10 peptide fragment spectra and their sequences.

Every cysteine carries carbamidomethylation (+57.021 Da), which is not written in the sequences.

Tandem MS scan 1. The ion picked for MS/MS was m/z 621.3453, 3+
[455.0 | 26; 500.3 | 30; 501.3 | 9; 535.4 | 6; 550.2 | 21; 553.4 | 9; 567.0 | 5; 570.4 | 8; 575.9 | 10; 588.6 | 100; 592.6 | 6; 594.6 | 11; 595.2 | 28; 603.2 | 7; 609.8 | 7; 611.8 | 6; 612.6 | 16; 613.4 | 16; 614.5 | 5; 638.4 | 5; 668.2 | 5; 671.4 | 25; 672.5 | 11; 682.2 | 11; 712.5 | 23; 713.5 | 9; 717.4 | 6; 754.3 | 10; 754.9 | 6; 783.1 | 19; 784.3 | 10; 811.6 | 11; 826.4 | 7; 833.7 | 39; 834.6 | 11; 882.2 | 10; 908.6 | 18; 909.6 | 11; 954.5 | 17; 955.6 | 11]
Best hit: VPTGPGEMGKPVVIPLDR (almost certain, 99%)
Modifications: none
Calculated monoisotopic mass: 1861.0132 Da
Precursor error: +0.5 ppm
Bonds covered: 10 of 17
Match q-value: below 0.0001
Peak annotations:
- y8++, 455.0
- y4, 500.3
- y4 13C, 501.3
- b12-H2O++, 567.0
- b12++, 575.9
- y17+++, 588.6
- y5, 613.4
- y5 13C, 614.5
- b7, 638.4
- b14++, 682.2
- y6, 712.5
- y6 13C, 713.5
- y15++, 783.1
- y7, 811.6
- b9, 826.4
- y16++, 833.7
- y17++, 882.2
- y8, 908.6
- y8 13C, 909.6
- b10, 954.5
- b10 13C, 955.6

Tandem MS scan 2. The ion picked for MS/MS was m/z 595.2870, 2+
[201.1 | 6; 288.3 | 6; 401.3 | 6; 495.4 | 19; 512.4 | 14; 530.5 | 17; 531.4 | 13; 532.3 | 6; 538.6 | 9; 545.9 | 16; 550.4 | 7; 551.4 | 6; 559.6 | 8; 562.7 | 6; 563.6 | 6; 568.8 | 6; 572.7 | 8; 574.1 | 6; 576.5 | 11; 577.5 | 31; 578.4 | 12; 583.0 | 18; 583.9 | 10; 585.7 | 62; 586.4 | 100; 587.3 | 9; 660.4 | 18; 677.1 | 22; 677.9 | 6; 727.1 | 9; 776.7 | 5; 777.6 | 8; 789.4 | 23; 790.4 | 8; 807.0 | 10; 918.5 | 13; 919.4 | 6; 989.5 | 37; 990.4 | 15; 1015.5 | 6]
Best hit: VTAEEENEIR (almost certain, 99%)
Modifications: none
Calculated monoisotopic mass: 1188.5622 Da
Precursor error: -2.4 ppm
Bonds covered: 8 of 9
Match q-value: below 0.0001
Peak annotations:
- b2, 201.1
- y2, 288.3
- b4, 401.3
- y8++, 495.4
- y4, 531.4
- y9++, 545.9
- precursor-H2O++, 586.4
- y5, 660.4
- y6, 789.4
- y6 13C, 790.4
- y7, 918.5
- y7 13C, 919.4
- y8, 989.5
- y8 13C, 990.4
- b9, 1015.5

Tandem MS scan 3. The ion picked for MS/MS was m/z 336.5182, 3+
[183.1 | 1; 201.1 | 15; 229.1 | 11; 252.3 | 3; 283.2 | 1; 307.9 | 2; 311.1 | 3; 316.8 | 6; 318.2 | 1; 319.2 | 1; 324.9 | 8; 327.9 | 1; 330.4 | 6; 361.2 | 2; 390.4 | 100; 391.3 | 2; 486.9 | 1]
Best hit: DLFEDKIK (highly likely, 90%)
Modifications: none
Calculated monoisotopic mass: 1006.5335 Da
Precursor error: -0.7 ppm
Bonds covered: 3 of 7
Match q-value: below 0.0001
Peak annotations:
- a2, 201.1
- b2, 229.1
- y4++, 252.3
- y5-H2O++, 307.9
- y5++, 316.8
- y6++, 390.4

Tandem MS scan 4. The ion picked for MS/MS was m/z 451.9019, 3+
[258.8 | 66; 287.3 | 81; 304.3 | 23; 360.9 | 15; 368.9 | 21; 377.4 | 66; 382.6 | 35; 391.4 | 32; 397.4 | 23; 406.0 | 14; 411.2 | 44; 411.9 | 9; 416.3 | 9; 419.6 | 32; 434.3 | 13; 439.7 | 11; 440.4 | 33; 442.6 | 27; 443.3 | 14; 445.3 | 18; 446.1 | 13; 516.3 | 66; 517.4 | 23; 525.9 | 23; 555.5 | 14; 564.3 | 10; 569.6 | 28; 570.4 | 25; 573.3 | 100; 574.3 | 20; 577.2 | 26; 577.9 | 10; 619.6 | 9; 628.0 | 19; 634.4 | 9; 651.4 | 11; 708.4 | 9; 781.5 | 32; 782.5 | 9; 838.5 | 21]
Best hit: ILHVNGFGPDER (almost certain, 99%)
Modifications: none
Calculated monoisotopic mass: 1352.6837 Da
Precursor error: +0.1 ppm
Bonds covered: 5 of 11
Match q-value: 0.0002
Peak annotations:
- y4++, 258.8
- y5++, 287.3
- y2, 304.3
- y6++, 360.9
- b7++, 391.4
- b8++, 419.6
- y4, 516.3
- y4 13C, 517.4
- b10++, 525.9
- y10++, 564.3
- y5, 573.3
- y5 13C, 574.3
- b6, 634.4
- b7, 781.5
- b7 13C, 782.5
- b8, 838.5

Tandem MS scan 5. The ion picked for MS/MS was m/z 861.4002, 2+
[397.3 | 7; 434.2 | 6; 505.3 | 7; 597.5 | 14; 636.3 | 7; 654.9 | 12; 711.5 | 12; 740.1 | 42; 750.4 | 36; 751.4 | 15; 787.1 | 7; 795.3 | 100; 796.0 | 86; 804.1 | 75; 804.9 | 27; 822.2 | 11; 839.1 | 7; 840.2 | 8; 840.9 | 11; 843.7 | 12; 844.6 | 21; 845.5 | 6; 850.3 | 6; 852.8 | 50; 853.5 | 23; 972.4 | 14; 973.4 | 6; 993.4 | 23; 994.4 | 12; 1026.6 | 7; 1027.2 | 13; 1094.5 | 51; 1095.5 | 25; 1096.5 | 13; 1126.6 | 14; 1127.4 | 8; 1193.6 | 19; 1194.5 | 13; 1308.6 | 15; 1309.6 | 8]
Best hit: DQGLDVTKDNMAMQR (almost certain, 99%)
Modifications: none
Calculated monoisotopic mass: 1720.7873 Da
Precursor error: -0.8 ppm
Bonds covered: 10 of 14
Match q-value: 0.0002
Peak annotations:
- b4-NH3, 397.3
- y3, 434.2
- y4, 505.3
- y10++, 597.5
- y5, 636.3
- y11++, 654.9
- y12++ or b7-H2O, 711.5
- y13++, 740.1
- y6, 750.4
- y6 13C, 751.4
- y14++, 804.1
- precursor-H2O++, 852.8
- b9, 972.4
- b9 13C, 973.4
- y8, 993.4
- y8 13C, 994.4
- y9, 1094.5
- y9 13C, 1095.5
- y10, 1193.6
- y10 13C, 1194.5
- y11, 1308.6
- y11 13C, 1309.6

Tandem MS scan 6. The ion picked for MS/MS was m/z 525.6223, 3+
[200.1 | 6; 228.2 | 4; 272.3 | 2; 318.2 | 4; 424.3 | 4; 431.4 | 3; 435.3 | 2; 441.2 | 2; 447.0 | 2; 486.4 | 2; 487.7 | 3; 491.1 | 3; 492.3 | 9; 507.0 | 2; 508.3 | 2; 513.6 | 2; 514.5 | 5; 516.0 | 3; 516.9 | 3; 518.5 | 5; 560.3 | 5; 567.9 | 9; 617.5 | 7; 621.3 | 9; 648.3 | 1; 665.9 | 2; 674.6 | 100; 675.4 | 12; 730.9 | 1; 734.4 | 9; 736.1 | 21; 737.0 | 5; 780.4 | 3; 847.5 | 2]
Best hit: NINVVNSFLSDPKK (highly likely, 90%)
Modifications: none
Calculated monoisotopic mass: 1573.8464 Da
Precursor error: -0.8 ppm
Bonds covered: 5 of 13
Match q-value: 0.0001
Peak annotations:
- a2, 200.1
- b2, 228.2
- b4-NH3, 424.3
- b4, 441.2
- y13+++, 487.7
- b9-H2O++, 492.3
- y9++, 518.5
- y10++, 567.9
- y11++, 617.5
- y12++, 674.6

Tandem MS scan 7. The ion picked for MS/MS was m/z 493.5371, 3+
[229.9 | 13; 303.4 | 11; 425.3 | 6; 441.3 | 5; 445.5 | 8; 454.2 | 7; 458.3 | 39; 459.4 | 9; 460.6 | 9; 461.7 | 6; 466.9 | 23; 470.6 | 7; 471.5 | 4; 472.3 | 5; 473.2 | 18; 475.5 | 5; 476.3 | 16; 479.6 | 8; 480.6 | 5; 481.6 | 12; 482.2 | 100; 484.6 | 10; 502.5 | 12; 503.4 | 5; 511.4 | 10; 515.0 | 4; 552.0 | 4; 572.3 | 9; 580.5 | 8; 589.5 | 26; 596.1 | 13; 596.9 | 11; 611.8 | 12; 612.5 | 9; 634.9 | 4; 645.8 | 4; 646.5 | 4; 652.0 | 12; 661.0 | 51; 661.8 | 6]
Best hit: GTEYHDGM[+15.9949]NPEGR (highly likely, 90%)
Modifications: oxidation on M8
Calculated monoisotopic mass: 1477.5892 Da
Precursor error: +0.2 ppm
Bonds covered: 5 of 12
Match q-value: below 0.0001
Peak annotations:
- y4++, 229.9
- b8++, 454.2
- y4, 458.3
- y4 13C, 459.4
- b9++, 511.4
- y9++, 515.0
- y5, 572.3
- y10++, 596.1
- y11++, 661.0

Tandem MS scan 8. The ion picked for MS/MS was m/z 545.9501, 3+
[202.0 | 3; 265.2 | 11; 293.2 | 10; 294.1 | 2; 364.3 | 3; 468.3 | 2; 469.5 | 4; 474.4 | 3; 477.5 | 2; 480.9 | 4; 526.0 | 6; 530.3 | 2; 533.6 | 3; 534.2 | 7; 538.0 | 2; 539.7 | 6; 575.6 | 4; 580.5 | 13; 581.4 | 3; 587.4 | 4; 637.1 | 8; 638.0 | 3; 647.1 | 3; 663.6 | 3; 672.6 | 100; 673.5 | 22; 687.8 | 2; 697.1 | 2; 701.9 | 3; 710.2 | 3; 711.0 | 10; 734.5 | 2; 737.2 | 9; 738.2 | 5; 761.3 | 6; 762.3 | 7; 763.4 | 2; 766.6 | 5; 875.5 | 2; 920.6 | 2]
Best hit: YEALGNIITDHVYK (almost certain, 99%)
Modifications: none
Calculated monoisotopic mass: 1634.8304 Da
Precursor error: -1.2 ppm
Bonds covered: 7 of 13
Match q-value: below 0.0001
Peak annotations:
- a2, 265.2
- b2 or y2-NH3, 293.2
- b3, 364.3
- b5, 534.2
- y10++, 580.5
- y11++, 637.1
- y12++, 672.6
- y13++, 737.2
- b7, 761.3
- y6, 762.3
- y6 13C, 763.4
- y7, 875.5

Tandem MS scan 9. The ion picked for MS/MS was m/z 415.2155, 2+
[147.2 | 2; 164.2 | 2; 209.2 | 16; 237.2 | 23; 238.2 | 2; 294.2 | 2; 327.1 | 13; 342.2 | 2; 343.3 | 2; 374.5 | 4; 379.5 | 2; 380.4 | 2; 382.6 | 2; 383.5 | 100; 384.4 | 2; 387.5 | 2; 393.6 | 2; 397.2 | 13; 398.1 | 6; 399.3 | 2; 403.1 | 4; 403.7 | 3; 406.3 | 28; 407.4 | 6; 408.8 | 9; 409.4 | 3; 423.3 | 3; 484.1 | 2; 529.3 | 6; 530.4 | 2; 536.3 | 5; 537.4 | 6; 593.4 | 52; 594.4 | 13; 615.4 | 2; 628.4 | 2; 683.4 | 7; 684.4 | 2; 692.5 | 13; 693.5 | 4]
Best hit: HVGELM[+15.9949]K (almost certain, 99%)
Modifications: oxidation on M6
Calculated monoisotopic mass: 828.4164 Da
Precursor error: +0.1 ppm
Bonds covered: 4 of 6
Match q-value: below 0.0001
Peak annotations:
- y1, 147.2
- a2, 209.2
- b2, 237.2
- precursor-H2O++, 406.3
- b4, 423.3
- y5, 593.4
- y5 13C, 594.4
- b6, 683.4
- b6 13C, 684.4
- y6, 692.5
- y6 13C, 693.5

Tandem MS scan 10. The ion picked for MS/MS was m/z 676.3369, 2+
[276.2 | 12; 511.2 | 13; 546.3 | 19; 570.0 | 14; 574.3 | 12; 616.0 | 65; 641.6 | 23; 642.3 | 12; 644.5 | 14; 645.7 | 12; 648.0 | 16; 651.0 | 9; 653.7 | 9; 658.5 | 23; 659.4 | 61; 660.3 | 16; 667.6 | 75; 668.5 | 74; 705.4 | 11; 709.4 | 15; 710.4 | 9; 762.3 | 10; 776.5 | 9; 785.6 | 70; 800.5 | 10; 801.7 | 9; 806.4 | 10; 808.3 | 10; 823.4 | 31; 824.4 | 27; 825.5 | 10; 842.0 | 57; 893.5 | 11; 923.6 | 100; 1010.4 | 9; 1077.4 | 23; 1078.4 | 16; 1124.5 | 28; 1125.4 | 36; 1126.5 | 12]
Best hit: NIDSVNYNGVTR (highly likely, 90%)
Modifications: none
Calculated monoisotopic mass: 1350.6528 Da
Precursor error: +4.8 ppm
Bonds covered: 5 of 11
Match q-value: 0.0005
Peak annotations:
- y2, 276.2
- b5-H2O, 511.2
- y5, 546.3
- precursor-H2O++, 667.6
- y6, 709.4
- b7, 806.4
- y7, 823.4
- y10, 1124.5

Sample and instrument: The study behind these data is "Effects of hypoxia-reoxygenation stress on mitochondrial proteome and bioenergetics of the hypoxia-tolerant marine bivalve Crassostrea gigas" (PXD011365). In terms of species, the sample is from Magallana gigas. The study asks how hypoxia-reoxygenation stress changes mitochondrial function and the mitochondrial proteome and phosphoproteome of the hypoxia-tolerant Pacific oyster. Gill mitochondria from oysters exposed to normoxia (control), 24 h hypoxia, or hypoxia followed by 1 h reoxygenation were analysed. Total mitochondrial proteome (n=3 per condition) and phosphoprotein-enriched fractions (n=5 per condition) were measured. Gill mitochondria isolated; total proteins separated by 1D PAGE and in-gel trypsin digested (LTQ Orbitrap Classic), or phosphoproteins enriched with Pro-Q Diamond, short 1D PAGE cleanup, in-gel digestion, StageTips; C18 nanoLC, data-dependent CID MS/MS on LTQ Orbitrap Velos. The protein sample was treated with trypsin for digestion. Expect fragment mass errors of up to 0.5 m/z.